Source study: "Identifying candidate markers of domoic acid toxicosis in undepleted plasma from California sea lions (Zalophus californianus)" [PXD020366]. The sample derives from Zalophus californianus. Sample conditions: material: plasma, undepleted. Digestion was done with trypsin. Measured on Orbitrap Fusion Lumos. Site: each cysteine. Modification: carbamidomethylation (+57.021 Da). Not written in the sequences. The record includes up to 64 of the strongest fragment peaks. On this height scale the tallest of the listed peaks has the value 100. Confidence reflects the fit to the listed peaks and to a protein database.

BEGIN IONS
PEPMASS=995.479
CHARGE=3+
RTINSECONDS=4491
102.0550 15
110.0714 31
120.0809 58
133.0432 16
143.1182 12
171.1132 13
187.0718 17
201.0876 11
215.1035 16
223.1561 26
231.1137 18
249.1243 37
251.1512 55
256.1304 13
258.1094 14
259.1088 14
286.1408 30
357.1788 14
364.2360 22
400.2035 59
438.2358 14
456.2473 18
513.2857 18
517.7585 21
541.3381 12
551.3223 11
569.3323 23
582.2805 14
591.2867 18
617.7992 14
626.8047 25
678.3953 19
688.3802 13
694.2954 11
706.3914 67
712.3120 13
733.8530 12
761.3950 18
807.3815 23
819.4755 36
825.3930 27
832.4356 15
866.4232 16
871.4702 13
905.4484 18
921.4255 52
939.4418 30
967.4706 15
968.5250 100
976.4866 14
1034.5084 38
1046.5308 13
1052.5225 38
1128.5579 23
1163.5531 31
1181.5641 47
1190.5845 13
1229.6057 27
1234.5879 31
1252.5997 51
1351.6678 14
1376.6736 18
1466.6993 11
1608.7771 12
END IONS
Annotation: y9+ = 968.5250 | y3+ = 400.2035 | immonium F = 120.0809 | internal LH = 251.1512 | b9-H2O+ = 921.4255 | b12+ = 1252.5997 | b11+ = 1181.5641 | b10+ = 1052.5225 | b10-H2O+ = 1034.5084 | a2+ = 249.1243 | b12-H2O+ = 1234.5879 | b11-H2O+ = 1163.5531 | immonium H = 110.0714 | internal AVD = 286.1408 | b9+ = 939.4418 | y11+ = 1229.6057 | b8+ = 825.3930 | internal LH-CO = 223.1561 | b12++ = 626.8047 | internal PGTSLL = 569.3323 | y10+ = 1128.5579 | b8-H2O+ = 807.3815 | internal LLH = 364.2360 | b10-H2O++ = 517.7585 | y12+ = 1376.6736 | b11++ = 591.2867 | internal PGTSL = 456.2473 | y4+ = 513.2857 | internal DA = 187.0718 | immonium C(cam) = 133.0432 | internal VD = 215.1035 | a1+ = 102.0550 | b11-H2O++ = 582.2805 | b13+ = 1351.6678 | b2-H2O+ = 259.1088 | b12-H2O++ = 617.7992 | internal DAA = 258.1094 | internal NLE = 357.1788 | b7+ = 712.3120 | y8+ = 871.4702 | internal PGT = 256.1304 | internal GI = 171.1132 | b16+ = 1608.7771 | internal GI-CO = 143.1182 | b14++ = 733.8530 | b7-H2O+ = 694.2954 | b14+ = 1466.6993 | internal EA = 201.0876
First choice: EFGSPHGINLEAVDAAFTCPGTSLLHIM
Match probability: 0.99
Could also be: none found
Modifications: only the fixed ones | Elemental formula: C132H202N34O41S2 | Matched intensity: 80% | Bonds covered: 15 of 27 | Species: Zalophus californianus | Precursor neutral mass: 2983.415 Da | Termini: one end was not made by the enzyme | Order taken from the database: E1-G7, G21-L24, H26-M28